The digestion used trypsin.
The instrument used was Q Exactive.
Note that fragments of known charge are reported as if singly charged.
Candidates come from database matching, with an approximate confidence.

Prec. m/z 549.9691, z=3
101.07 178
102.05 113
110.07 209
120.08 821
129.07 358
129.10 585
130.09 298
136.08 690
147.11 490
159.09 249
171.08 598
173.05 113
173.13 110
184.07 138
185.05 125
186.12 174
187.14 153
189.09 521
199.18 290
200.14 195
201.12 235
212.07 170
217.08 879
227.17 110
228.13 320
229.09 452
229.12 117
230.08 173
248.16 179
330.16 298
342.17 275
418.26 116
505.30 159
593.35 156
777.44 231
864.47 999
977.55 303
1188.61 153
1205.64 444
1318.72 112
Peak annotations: 147.11 y1 +K, 248.16 y2 +T, 418.26 y4 +GL, 505.30 y5 +S, 777.44 y7 +SK[+57.0215], 864.47 y8 +S, 977.55 y9 +I, 1205.64 y11 +NN, 1318.72 y12 +I, 217.08 b2 +TD, 330.16 b3 +L, 129.10 y1-H2O, 130.09 y1-NH3, 201.12 y4-NH3 2+, 1188.61 y11-NH3, 189.09 a2, 199.18 int(LI-CO), 200.14 int(IN-CO), 227.17 int(LI), 228.13 int(IN), 229.09 int(NN), 229.12 int(DL), 342.17 int(INN)
Possible sequences:
  TDLINNISSK[+57.0215]SGLTK: leaning
Neutral mass: 1646.885 Da